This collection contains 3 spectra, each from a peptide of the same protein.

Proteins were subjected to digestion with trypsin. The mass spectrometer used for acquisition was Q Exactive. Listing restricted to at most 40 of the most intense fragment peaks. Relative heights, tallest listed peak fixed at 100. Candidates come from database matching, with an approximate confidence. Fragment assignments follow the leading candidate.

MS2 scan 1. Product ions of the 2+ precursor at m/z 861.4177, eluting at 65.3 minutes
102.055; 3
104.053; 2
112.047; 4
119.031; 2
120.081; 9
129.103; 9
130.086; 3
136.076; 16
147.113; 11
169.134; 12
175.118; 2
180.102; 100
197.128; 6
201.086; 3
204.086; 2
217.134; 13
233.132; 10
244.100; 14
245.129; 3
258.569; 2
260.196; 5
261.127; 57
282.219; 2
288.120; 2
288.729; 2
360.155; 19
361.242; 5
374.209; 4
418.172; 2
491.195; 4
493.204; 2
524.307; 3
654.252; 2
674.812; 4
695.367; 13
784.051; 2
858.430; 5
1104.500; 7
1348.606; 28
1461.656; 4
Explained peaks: M immonium = 104.05 | F immonium = 120.08 | y1-H2O = 129.10 | y1-NH3 = 130.09 | Y immonium = 136.08 | y1 = 147.11 | b2-CH4SO = 197.13 | internal-PF-CO = 217.13 | a2 = 233.13 | internal-PF = 245.13 | y2 = 260.20 | b2 = 261.13 | internal-PFD = 360.16 | y3 = 361.24 | b3 = 374.21 | internal-PFDM = 491.20 | y4 = 524.31 | internal-PFDMY = 654.25 | y11^2+ = 674.81 | y6 = 695.37 | y7 = 858.43 | y9 = 1104.50 | y11 = 1348.61
Likeliest peptide: IM(ox)LPFDMYGNYTLK
Chance of being right: 99%
Runners-up: none close

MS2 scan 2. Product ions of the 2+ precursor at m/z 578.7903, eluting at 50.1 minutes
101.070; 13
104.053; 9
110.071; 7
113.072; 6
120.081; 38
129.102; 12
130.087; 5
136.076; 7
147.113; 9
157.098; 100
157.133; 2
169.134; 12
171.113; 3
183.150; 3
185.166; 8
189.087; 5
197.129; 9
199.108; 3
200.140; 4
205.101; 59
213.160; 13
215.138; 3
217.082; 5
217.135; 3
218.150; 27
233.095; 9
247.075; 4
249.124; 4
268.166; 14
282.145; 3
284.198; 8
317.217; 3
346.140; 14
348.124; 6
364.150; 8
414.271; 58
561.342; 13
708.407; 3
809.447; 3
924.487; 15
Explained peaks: M immonium = 104.05 | F immonium = 120.08 | y1-H2O = 129.10 | y1-NH3 = 130.09 | y1 = 147.11 | internal-PV-CO = 169.13 | internal-VA = 171.11 | internal-DT-CO = 189.09 | internal-PV = 197.13 | y2-H2O = 200.14 | a2 = 205.10 | internal-DT = 217.08 | y2 = 218.15 | b2 = 233.10 | internal-MD = 247.08 | internal-TF = 249.12 | internal-PVA = 268.17 | y3 = 317.22 | internal-DTF-H2O = 346.14 | b3 = 348.12 | internal-DTF = 364.15 | y4 = 414.27 | y5 = 561.34 | y6 = 708.41 | y7 = 809.45 | y8 = 924.49
Likeliest peptide: TMDTFFPVAK
Chance of being right: 99%
Runners-up: none close

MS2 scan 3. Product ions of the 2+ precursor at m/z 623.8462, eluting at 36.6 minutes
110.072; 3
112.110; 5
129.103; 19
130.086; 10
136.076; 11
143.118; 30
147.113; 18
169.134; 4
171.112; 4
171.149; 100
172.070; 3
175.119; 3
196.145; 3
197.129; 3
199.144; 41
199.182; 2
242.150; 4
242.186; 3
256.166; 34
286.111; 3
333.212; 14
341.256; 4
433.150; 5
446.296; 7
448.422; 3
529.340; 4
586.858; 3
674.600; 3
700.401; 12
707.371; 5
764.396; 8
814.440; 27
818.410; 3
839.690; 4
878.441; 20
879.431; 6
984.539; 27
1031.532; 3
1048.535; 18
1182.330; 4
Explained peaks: y1-H2O = 129.10 | y1-NH3 = 130.09 | internal-GI-CO = 143.12 | y1 = 147.11 | internal-GI = 171.11 | a2 = 171.15 | internal-NG = 172.07 | b2 = 199.14 | b3 = 256.17 | y3 = 333.21 | internal-NGNM(ox) = 433.15 | y4 = 446.30 | y7-CH4SO = 700.40 | y6 = 707.37 | y7 = 764.40 | y8-CH4SO = 814.44 | y8 = 878.44 | y10-CH4SO = 984.54 | y10-NH3 = 1031.53 | y10 = 1048.54
Likeliest peptide: VVGINGNM(ox)ISVK
Chance of being right: 99%
Runners-up: none close

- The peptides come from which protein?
  V-type ATP synthase alpha chain (atpA, S6A0N7, Treponema pedis).

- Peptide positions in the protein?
  VVGINGNMISVK (8-19), IMLPFDMYGNYTLK (151-164), TMDTFFPVAK (222-231).

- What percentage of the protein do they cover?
  Coverage: 36 of 591 residues, 6%.